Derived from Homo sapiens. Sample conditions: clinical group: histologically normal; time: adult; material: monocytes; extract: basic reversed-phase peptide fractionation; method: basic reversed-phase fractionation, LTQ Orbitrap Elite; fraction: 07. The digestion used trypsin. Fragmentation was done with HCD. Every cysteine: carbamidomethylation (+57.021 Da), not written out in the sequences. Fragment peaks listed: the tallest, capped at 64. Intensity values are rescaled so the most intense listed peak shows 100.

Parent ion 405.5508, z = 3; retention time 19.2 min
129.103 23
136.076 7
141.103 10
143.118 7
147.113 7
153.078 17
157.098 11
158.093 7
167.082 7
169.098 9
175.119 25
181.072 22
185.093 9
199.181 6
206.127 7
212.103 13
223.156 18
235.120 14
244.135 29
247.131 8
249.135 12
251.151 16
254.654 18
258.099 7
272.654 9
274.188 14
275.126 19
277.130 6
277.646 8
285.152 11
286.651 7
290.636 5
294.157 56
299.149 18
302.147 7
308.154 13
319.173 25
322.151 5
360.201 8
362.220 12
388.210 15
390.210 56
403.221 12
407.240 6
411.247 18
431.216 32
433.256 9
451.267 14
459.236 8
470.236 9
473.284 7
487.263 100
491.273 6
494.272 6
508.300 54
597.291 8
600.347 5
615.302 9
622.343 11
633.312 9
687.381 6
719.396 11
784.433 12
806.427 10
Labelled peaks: 175.119: y1; 319.173: y3; 390.210: y4; 487.263: y5; 244.135: y5^2+; 600.347: y6; 687.381: y7; 784.433: y8; 157.098: b1; 294.157: b2; 431.216: b3; 615.302: b5; 308.154: b5^2+; 158.093: y1-NH3; 302.147: y3-NH3; 470.236: y5-NH3; 597.291: b5-H2O; 299.149: b5-H2O^2+; 129.103: a1; 403.221: a3; 141.103: internal-PA-CO; 167.082: internal-PS-H2O; 169.098: internal-PA; 185.093: internal-PS; 235.120: internal-HP; 247.131: internal-HH-CO; 275.126: internal-HH; 322.151: internal-HPS
Leading candidate: [Carbamyl]-IHHPSLPASGR (very high, 99%)
Molecular formula: C52H83N19O15; Calculated monoisotopic mass: 1213.6316 Da; Mass error: -0.8 ppm; Cleavages seen: 9 of 10; Source protein: Tapasin (TAPBP, O15533); Precursor neutral mass: 1213.631 Da